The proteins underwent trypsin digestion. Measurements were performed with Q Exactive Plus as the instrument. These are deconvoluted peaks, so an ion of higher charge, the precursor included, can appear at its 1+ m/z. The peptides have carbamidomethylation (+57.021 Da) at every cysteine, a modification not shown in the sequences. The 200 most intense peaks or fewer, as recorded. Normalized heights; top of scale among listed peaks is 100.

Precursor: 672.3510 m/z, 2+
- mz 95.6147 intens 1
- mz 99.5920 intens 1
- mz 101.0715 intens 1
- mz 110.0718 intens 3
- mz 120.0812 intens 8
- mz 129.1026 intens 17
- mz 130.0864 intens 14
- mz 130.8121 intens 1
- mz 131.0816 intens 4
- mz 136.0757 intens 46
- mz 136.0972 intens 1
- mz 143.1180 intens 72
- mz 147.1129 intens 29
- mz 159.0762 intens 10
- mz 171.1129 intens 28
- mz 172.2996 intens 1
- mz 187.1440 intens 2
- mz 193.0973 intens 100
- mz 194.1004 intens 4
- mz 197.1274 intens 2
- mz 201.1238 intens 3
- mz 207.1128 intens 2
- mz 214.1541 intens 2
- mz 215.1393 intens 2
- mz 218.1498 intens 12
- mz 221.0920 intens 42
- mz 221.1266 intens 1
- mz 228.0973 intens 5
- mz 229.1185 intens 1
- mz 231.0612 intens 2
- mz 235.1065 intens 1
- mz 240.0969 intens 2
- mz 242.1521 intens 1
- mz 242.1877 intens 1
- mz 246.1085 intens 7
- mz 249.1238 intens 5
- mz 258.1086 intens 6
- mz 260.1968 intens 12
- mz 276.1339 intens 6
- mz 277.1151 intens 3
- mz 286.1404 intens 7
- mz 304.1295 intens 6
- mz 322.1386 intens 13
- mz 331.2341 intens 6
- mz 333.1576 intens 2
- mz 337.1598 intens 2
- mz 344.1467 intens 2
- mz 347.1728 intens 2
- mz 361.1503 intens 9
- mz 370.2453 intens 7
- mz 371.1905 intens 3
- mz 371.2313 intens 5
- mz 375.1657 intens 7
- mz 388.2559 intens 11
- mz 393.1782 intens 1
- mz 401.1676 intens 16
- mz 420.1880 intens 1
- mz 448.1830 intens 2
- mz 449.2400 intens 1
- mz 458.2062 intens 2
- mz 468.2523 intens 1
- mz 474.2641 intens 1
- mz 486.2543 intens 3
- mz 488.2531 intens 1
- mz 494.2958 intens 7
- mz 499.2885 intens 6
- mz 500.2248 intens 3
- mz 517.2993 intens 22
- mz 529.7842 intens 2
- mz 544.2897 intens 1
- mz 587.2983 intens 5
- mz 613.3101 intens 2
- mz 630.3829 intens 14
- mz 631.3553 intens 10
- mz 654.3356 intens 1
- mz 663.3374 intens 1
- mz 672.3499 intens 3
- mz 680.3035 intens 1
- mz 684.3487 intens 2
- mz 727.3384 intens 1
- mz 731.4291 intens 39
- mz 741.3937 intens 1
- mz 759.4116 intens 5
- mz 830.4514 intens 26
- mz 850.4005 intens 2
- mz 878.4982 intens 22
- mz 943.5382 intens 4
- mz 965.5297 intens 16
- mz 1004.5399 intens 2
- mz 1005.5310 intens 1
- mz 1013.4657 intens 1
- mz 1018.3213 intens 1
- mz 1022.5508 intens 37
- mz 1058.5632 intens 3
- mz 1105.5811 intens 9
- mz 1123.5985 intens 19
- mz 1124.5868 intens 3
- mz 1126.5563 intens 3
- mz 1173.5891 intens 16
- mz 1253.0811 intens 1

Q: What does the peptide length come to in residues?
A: 12 residues.

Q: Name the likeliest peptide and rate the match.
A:
  GIDDIAQHYLAK (99%)

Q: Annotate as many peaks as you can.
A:
imm. Q: 101.0715
imm. H: 110.0718
y1-H2O: 129.1026
y1-NH3: 130.0864
imm. Y: 136.0757
a2: 143.1180
y1: 147.1129
b2: 171.1129
y2-NH3: 201.1238
y2: 218.1498
b3: 286.1404
y3: 331.2341
int AQH: 337.1598
int IDD: 344.1467
b4: 401.1676
y4: 494.2958
int AQHY: 500.2248
y9^2: 529.7842
y10^2: 587.2983
y5: 631.3553
precursor^2: 672.3499
y6: 759.4116
y7: 830.4514
b8: 850.4005
y8: 943.5382
b9: 1013.4657
y9: 1058.5632
b10: 1126.5563
y10: 1173.5891
Another precursor seems to contribute: GYTGSFTIEQIK (2+), giving b2 221.0920, y2 260.1968, b3 322.1386, y3 388.2559, y4 517.2993, y5 630.3829, y6 731.4291, y7 878.4982, y8 965.5297, y9 1022.5508, y10 1123.5985